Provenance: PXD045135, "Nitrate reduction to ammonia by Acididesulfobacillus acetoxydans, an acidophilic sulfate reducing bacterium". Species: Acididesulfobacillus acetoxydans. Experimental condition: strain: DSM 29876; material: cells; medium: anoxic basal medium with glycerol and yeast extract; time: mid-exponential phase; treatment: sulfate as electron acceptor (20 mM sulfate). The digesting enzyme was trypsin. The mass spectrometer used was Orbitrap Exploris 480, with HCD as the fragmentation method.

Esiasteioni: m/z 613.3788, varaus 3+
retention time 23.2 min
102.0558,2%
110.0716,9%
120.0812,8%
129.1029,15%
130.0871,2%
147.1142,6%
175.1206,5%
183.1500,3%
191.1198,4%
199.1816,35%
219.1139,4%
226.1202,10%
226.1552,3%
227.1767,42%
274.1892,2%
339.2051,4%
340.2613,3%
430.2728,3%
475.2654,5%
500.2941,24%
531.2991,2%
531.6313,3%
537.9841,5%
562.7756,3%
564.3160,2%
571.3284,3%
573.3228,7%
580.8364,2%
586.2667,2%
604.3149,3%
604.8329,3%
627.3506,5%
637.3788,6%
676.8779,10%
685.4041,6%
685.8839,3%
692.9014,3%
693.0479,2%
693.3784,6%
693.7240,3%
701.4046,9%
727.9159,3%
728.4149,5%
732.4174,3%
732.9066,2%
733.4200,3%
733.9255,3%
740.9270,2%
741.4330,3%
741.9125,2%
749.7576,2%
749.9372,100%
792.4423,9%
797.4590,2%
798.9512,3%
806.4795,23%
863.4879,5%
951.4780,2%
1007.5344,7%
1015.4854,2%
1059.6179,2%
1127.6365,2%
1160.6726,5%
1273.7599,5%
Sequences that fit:
* LIIPQLTAEKRSEIVK (0.99)
Molecular formula: C83H148N22O24
Share of listed intensity explained: 65%
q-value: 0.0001
Protein: Ribosome-recycling factor (frr, A0A8S0WHA8)
Protein positions: 100-115
Observed mass: 1837.115 Da
Peaks accounted for: [(147.1142, "y1"), (430.2728, "y7(2+)"), (1059.6179, "y9"), (1160.6726, "y10"), (580.8364, "y10(2+)"), (1273.7599, "y11"), (637.3788, "y11(2+)"), (701.4046, "y12(2+)"), (749.9372, "y13(2+)"), (500.2941, "y13(3+)"), (806.4795, "y14(2+)"), (227.1767, "b2"), (340.2613, "b3"), (129.1029, "y1-H2O"), (130.0871, "y1-NH3"), (692.9014, "y12-NH3(2+)"), (740.9270, "y13-H2O(2+)"), (741.4330, "y13-NH3(2+)"), (797.4590, "y14-H2O(2+)"), (199.1816, "a2"), (226.1202, "internal PQ"), (339.2051, "internal IPQ"), (102.0558, "immonium E")]